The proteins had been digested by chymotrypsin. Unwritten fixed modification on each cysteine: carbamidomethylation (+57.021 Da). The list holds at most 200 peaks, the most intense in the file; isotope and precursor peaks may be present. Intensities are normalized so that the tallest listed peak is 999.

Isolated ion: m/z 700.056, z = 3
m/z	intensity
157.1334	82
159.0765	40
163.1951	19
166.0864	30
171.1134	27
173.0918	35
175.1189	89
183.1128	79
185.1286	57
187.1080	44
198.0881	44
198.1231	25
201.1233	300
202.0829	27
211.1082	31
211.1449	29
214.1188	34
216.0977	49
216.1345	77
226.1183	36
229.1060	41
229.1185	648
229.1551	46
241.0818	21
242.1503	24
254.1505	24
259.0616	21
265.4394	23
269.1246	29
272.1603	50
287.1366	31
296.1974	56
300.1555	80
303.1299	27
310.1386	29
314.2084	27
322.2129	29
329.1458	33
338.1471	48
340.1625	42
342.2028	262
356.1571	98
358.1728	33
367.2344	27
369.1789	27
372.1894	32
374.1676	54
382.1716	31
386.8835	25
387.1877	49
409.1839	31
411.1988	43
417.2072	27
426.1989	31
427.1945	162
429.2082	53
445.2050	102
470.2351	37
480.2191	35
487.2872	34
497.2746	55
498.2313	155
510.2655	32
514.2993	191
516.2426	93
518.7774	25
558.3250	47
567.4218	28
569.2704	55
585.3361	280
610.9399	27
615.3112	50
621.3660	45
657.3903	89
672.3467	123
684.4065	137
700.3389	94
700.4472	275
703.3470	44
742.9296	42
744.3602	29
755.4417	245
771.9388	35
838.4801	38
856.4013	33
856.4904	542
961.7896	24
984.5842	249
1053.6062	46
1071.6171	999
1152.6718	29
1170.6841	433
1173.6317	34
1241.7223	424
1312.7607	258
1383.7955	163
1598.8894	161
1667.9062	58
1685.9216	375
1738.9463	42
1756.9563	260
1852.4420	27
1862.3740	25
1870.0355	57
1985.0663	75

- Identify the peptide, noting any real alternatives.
  IDLASGGTAAAVSKTAVAPIER (confidence 99%)

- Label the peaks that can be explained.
  * 175.1189 = y(1)+
* 514.2993 = y(4)+
* 585.3361 = y(5)+
* 684.4065 = y(6)+
* 755.4417 = y(7)+
* 856.4904 = y(8)+
* 984.5842 = y(9)+
* 1071.6171 = y(10)+
* 1170.6841 = y(11)+
* 1241.7223 = y(12)+
* 621.3660 = y(12)++
* 1312.7607 = y(13)+
* 1383.7955 = y(14)+
* 742.9296 = y(15)++
* 1598.8894 = y(17)+
* 1685.9216 = y(18)+
* 1756.9563 = y(19)+
* 1870.0355 = y(20)+
* 1985.0663 = y(21)+
* 229.1185 = b(2)+
* 342.2028 = b(3)+
* 287.1366 = y(2)-NH3+
* 497.2746 = y(4)-NH3+
* 838.4801 = y(8)-H2O+
* 1053.6062 = y(10)-H2O+
* 1152.6718 = y(11)-H2O+
* 1667.9062 = y(18)-H2O+
* 1738.9463 = y(19)-H2O+
* 211.1082 = b(2)-H2O+
* 201.1233 = a(2)+
* 314.2084 = a(3)+
* 157.1334 = internal-LA-CO
* 159.0765 = internal-AS
* 171.1134 = internal-AV
* 173.0918 = internal-TA
* 185.1286 = internal-LA
* 187.1080 = internal-VS
* 198.0881 = internal-ASG-H2O
* 198.1231 = internal-SK-H2O
* 202.0829 = internal-SGG
* 211.1449 = internal-PI
* 214.1188 = internal-AAA
* 216.0977 = internal-ASG
* 216.1345 = internal-SK
* 242.1503 = internal-AAV
* 254.1505 = internal-LAS-H2O
* 272.1603 = internal-LAS
* 300.1555 = internal-DLA
* 303.1299 = internal-SGGT
* 387.1877 = internal-DLAS

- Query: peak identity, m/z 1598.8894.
  m/z 1598.8894 is labelled y(17)+, which refers to the last 17 residues (GGTAAAVSKTAVAPIER), charge 1+.